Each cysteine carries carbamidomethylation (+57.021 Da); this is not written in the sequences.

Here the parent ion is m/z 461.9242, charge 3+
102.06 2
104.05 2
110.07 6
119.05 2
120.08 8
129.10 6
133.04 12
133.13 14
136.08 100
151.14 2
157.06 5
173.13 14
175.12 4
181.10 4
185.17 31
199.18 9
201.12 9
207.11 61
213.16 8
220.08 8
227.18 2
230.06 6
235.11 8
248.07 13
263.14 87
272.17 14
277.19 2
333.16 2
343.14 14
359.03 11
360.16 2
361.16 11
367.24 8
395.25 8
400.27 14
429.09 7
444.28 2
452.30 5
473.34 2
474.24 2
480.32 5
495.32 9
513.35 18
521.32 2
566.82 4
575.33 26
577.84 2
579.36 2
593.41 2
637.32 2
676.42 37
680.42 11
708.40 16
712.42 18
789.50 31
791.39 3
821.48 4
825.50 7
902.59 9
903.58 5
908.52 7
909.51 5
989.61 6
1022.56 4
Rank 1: AYCSILYLKPR
Estimated confidence: 0.99
Modified residues: only the fixed ones; Formula: C64H102N16O16S; Monoisotopic mass: 1382.7380 Da; Precursor error: +9.2 ppm; Share of listed intensity explained: 59%; Backbone bonds with an ion: 9 of 10; Species: Homo sapiens; Measured neutral mass: 1382.751 Da
Matched peaks: 175.12 is y1, 272.17 is y2, 400.27 is y3, 513.35 is y4, 676.42 is y5, 789.50 is y6, 395.25 is y6++, 902.59 is y7, 989.61 is y8, 495.32 is y8++, 575.33 is y9++, 235.11 is b2, 566.82 is y9-NH3++, 207.11 is a2, 173.13 is internal-SI-CO, 199.18 is internal-IL-CO, 201.12 is internal-SI, 220.08 is internal-CS-CO, 227.18 is internal-IL, 230.06 is internal-CS-H2O, 248.07 is internal-CS, 343.14 is internal-CSI-H2O, 361.16 is internal-CSI, 474.24 is internal-CSIL, 133.04 is immonium C(cam), 136.08 is immonium Y

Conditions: The sample derives from Homo sapiens. The sample: extract: whole proteome; method: triplex SILAC (light/medium/heavy), basic reversed-phase fractionation, Q Exactive; silac mix: light DMSO, medium lenalidomide 1 uM, heavy lenalidomide 10 uM; fraction: 20. Protein digestion was performed with trypsin. Acquired with HCD fragmentation.